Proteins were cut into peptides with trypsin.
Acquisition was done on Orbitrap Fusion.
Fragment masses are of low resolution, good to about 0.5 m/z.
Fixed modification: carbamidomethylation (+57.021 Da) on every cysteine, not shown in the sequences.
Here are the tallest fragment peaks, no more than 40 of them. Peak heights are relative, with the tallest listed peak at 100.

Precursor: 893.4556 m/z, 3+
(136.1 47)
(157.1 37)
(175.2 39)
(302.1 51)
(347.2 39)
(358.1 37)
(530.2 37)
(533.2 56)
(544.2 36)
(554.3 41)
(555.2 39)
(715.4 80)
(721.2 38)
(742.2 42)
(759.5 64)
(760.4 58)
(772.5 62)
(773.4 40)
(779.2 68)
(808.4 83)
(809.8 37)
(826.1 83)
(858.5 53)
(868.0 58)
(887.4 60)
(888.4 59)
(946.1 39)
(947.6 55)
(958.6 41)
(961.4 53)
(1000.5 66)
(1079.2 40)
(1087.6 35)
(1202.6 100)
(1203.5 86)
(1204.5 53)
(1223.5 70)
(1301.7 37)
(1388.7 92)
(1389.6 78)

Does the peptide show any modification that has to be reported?
No, there is none to report.

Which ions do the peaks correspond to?
y1 = 175.2 | y4 = 544.2 | y6 = 772.5 | y7 = 887.4 | y8 = 1000.5 | y10 = 1202.6 | y11 = 1301.7 | y12 = 1388.7 | y14^2+ = 808.4 | y15^2+ = 858.5 | y22^2+ = 1223.5 | b6 = 721.2 | y1-H2O = 157.1 | y6 isotope = 773.4 | y10 isotope = 1203.5 | y12 isotope = 1389.6

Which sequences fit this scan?
TMCTNLGVSVNLSVSDIDVEQIKR, 99%

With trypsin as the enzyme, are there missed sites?
1 left uncut: after K23.

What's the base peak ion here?
It is y10 at m/z 1202.6: the last 10 residues (SDIDVEQIKR), charge 1+.